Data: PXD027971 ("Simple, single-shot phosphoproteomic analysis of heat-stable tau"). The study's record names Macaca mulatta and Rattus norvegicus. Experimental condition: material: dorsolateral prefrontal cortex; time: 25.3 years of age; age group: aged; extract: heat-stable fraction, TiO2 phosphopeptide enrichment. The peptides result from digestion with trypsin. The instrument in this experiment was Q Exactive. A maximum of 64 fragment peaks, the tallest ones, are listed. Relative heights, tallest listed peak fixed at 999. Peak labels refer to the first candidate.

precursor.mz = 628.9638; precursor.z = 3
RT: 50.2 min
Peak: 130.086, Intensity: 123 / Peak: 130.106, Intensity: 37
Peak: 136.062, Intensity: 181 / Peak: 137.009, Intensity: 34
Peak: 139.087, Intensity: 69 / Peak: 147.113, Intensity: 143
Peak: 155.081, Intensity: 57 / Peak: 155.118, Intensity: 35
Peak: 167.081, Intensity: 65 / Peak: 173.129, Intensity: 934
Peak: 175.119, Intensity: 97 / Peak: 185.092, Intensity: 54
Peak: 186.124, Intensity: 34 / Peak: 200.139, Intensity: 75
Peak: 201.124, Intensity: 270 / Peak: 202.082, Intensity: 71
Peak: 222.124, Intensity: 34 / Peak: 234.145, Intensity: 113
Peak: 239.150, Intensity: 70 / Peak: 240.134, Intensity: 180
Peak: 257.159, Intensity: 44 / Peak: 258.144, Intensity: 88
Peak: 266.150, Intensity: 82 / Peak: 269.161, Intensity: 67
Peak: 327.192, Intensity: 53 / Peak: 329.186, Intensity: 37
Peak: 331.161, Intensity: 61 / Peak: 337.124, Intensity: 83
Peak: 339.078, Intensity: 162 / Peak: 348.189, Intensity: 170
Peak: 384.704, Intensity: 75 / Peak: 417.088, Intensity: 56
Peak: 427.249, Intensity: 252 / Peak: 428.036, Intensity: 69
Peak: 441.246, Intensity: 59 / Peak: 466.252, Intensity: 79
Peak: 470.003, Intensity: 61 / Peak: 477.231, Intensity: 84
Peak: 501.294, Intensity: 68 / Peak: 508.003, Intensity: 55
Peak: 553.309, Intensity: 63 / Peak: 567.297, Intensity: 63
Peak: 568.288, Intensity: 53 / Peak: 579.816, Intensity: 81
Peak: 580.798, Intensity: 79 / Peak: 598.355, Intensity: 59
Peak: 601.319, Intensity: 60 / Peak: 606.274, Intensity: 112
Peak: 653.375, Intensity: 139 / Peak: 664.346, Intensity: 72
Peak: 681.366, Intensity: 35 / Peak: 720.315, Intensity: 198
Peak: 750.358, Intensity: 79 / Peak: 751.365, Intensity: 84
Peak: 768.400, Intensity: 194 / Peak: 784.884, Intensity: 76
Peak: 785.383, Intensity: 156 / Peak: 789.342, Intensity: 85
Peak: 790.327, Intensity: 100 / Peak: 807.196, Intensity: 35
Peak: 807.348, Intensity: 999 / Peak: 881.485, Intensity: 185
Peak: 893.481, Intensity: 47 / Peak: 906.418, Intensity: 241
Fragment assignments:
ion	m/z
y1+ +K	147.11
y2+ +S	234.15
y3+ +N	348.19
y4+ +E	477.23
y5+ +E	606.27
y6+ +N	720.32
y7+ +S	807.35
y8+ +V	906.42
b2+ +SI	201.12
b3+ +Q	329.19
y1-NH3+	130.09
y3-NH3+	331.16
y7-H2O+	789.34
y7-NH3+	790.33
b6-H2O+	681.37
b7-H3PO4+	768.40
b7-H3PO4++	384.70
b8-H3PO4+	881.49
b8-H3PO4++	441.25
a2+	173.13
internal SN	202.08
internal QK	257.16
First choice: SIQKQNS(ph)LVSNEENSK, 0.95
Modified residues: phosphorylation on S7 | Formula: C73H126N23O33P | Calculated mass: 1883.8626 Da | Intensity explained: 56% | Cleavages seen: 10 of 15